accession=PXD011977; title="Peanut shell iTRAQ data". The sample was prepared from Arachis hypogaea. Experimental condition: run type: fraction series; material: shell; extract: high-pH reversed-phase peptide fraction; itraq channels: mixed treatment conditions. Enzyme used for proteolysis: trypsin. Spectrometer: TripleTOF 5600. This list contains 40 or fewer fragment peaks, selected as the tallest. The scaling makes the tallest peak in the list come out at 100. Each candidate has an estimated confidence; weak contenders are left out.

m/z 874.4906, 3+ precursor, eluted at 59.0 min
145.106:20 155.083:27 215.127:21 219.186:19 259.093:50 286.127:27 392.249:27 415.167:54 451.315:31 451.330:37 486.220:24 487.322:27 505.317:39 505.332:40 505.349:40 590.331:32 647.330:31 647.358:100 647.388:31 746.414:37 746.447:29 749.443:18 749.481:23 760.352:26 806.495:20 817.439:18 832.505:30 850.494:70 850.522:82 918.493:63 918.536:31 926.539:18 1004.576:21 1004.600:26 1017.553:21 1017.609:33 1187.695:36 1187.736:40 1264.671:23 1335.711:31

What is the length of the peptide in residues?
24 amino acid residues.

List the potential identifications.
[+304.2054]-SLPFTPGMEAVGIVTAVGSGLTGR [high]

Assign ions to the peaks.
y7 647.358; b5 850.494; y10 918.493; internal PGME 415.167; b2 505.332; y8 746.414; y13 1187.695; y6 590.331; b10 1335.711; b5-H2O 832.505; b1 392.249; b2-H2O 487.322; internal PG 155.083; b9 1264.671; b7 1004.576; y4-NH3(2+) 215.127; y11 1017.553; y9 817.439; b4 749.443